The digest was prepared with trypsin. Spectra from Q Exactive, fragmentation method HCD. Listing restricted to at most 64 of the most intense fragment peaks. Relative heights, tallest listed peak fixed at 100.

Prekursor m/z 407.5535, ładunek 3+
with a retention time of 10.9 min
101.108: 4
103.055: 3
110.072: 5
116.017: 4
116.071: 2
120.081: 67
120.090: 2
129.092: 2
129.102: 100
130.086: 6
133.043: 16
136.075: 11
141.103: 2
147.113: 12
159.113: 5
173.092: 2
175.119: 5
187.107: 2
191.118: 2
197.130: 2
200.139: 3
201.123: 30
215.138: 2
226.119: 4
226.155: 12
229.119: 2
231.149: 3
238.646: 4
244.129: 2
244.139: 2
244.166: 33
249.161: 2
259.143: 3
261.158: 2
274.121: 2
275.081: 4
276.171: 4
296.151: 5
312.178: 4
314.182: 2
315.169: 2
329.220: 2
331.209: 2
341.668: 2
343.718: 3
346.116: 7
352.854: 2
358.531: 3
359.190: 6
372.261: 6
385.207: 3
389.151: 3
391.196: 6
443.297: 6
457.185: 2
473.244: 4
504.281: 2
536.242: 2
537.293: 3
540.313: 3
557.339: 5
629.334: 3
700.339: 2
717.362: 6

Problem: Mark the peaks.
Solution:
K immonium 101.108
F immonium 120.081
y1-H2O 129.102
y1-NH3 130.086
C(cam) immonium 133.043
y1 147.113
y2-H2O 226.155
b4-NH3^2 244.129
y2 244.166
b2-NH3 259.143
b2 276.171
int(NAK) 314.182
int(C[Carbamidomethyl]NA) 346.116
y9^3 358.531
y6^2 359.190
y3 372.261
int(DIC[Carbamidomethyl]) 389.151
b3 391.196
y4 443.297
y8^2 473.244
b4 504.281
y9^2 537.293
y5-NH3 540.313
y5 557.339
y6-NH3 700.339

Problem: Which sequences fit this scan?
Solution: FKDIC[Carbamidomethyl]NAKPK
Est. probability: 99%